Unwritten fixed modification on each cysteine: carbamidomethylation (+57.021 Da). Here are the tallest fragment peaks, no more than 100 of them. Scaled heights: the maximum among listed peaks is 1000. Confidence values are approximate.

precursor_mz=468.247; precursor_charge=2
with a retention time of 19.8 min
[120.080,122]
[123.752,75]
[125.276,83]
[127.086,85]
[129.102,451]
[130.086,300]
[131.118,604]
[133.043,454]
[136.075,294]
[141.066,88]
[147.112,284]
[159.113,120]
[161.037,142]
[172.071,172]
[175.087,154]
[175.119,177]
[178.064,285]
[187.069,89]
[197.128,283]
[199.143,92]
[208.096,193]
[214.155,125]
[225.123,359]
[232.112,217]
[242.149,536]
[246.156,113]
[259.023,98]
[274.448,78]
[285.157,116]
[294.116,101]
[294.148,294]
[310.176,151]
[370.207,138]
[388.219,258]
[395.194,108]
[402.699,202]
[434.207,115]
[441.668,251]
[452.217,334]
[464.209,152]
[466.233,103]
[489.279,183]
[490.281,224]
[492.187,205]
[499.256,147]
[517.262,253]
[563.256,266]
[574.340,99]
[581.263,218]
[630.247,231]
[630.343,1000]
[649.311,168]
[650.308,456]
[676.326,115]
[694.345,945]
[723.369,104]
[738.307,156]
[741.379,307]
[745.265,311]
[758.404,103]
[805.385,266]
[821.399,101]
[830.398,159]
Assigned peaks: [(147.112, "y1 +K"), (294.148, "y2 +M[Oxidation]"), (395.194, "y3 +T"), (452.217, "y4 +G"), (581.263, "y5 +E"), (694.345, "y6 +L"), (242.149, "b2 +IQ"), (129.102, "y1-H2O"), (130.086, "y1-NH3"), (388.219, "y4-CH4SO"), (434.207, "y4-H2O"), (517.262, "y5-CH4SO"), (563.256, "y5-H2O"), (630.343, "y6-CH4SO"), (676.326, "y6-H2O"), (758.404, "y7-CH4SO"), (805.385, "y7-NH3"), (402.699, "y7-H2O(2+)"), (225.123, "b2-NH3"), (214.155, "a2")]
Best hit: IQLEGTM[Oxidation]K
Chance of being right: 99%
Elemental formula: C39H70N10O14S | Matched intensity: 45% | Bond coverage: 6 of 7 | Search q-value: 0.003 | Order taken from the database: I1-Q2

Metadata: For digestion, trypsin was used. The peptide ions were fragmented by HCD; the mass spectrometer was Q Exactive HF.